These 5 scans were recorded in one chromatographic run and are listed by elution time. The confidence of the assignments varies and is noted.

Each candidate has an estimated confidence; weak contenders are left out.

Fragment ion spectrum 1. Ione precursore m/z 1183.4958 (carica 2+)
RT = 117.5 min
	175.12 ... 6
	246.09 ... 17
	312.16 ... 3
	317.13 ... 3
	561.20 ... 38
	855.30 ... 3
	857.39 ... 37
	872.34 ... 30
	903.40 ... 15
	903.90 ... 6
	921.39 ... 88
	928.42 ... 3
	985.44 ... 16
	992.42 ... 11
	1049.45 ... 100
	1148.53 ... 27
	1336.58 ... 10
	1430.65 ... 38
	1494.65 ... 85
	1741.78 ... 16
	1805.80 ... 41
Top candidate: MNAEDPDVGTGMVGAPAC(cam)GDVM(ox)R
Probability correct: 90%
Order taken from the database: M1-N2, E4-D5, P6-V8, G9-T10, G11-M12, P16-M22
Annotated peaks: 175.12 is y1; 246.09 is b2; 312.16 is PDV internal; 317.13 is b3; 561.20 is b5; 857.39 is y8-CH4SO; 872.34 is b8; 903.40 is y18^2; 921.39 is y8; 992.42 is y9; 1049.45 is y10; 1148.53 is y11; 1336.58 is y13; 1430.65 is y15-CH4SO; 1494.65 is y15; 1805.80 is y18

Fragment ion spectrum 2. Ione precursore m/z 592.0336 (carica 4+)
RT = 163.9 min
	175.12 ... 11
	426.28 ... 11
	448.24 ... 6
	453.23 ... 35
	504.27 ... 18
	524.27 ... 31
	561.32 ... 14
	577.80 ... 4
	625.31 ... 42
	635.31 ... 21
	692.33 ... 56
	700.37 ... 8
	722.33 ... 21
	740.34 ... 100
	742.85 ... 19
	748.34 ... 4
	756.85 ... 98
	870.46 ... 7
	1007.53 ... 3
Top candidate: RAVVC(cam)NIGHFDNEIDTAFMR
Probability correct: 99%
Order taken from the database: R1-V4, C5-G8, F18-M19
Annotated peaks: 175.12 is y1; 426.28 is b4; 453.23 is y3; 504.27 is b9^2; 524.27 is y4; 577.80 is b10^2; 625.31 is y5; 635.31 is b11^2; 692.33 is b12^2; 722.33 is y6-H2O; 740.34 is y6; 748.34 is y12^2; 756.85 is b13^2; 870.46 is b8; 1007.53 is b9

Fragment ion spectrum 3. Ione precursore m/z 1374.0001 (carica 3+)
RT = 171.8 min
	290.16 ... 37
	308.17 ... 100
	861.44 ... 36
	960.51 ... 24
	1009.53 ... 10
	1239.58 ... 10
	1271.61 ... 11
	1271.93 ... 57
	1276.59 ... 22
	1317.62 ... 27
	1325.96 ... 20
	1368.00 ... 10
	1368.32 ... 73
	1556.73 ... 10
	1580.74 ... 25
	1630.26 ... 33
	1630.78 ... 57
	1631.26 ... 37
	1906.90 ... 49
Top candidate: GIHPDLIDVPKDEVKPEQFDERHADDDEPFSALAFK
Probability correct: 60%
Annotated peaks: 290.16 is b3-H2O; 308.17 is b3; 861.44 is b8; 960.51 is b9; 1009.53 is y9; 1239.58 is y11; 1271.61 is y33^3; 1368.00 is precursor-H2O^3; 1368.32 is precursor-NH3^3; 1580.74 is y27^2; 1630.26 is y28^2; 1906.90 is y33^2

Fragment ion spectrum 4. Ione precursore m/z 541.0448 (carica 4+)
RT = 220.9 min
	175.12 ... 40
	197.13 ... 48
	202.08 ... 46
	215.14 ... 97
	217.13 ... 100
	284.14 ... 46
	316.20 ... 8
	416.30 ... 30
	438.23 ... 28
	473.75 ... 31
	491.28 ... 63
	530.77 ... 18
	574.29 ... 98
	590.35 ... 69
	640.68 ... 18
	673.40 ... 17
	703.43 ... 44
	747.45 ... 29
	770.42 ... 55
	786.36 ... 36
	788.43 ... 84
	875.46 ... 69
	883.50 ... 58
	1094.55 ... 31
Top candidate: EIFLRELISNASDAADKLR
Probability correct: 90%
Order taken from the database: E1-E6, S12-D13, A14-D16, K17-L18
Annotated peaks: 175.12 is y1; 202.08 is SN internal; 215.14 is a2; 416.30 is y3; 438.23 is y8^2; 473.75 is y9^2; 530.77 is y10^2; 574.29 is y11^2; 673.40 is y6; 770.42 is b6-H2O; 788.43 is b6; 875.46 is y8; 883.50 is b7-H2O

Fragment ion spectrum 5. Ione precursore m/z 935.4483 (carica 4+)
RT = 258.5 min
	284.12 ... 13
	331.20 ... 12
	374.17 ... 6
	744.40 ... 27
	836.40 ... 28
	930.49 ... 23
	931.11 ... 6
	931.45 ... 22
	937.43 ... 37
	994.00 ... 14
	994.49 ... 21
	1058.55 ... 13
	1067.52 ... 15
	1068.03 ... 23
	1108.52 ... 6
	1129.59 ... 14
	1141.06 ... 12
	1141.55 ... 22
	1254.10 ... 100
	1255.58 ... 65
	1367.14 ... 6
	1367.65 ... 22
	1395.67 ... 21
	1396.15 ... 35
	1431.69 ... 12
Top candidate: STGIGDTVFAGPEPEFFIFDEVKFHSDISGSMFK
Probability correct: 90%
Order taken from the database: S1-A10, P12-E13, P14-E15, F19-K23, H25-K34
Annotated peaks: 374.17 is PEF internal; 836.40 is y21^3; 931.45 is b10-H2O; 937.43 is y16^2; 994.00 is y17^2; 1067.52 is y18^2; 1068.03 is y18^2 13C; 1108.52 is y10; 1141.06 is y19^2; 1141.55 is y19^2 13C; 1254.10 is y21^2; 1255.58 is y11; 1367.14 is y23^2; 1395.67 is y24^2

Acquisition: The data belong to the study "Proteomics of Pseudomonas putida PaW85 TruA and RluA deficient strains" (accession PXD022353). organism=Pseudomonas putida KT2440. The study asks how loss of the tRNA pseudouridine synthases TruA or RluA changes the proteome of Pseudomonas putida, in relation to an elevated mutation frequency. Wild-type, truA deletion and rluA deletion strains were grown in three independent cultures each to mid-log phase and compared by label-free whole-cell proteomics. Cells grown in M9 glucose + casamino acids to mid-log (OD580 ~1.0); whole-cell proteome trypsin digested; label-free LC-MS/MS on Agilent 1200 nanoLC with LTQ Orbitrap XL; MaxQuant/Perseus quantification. Recorded for this sample: strain: PaW85 (KT2440 isogenic); material: whole cells; genotype: truA deletion; medium: M9 glucose + casamino acids; time: mid-log phase. The enzyme used for digestion was trypsin. The peptides were measured on LTQ Orbitrap XL.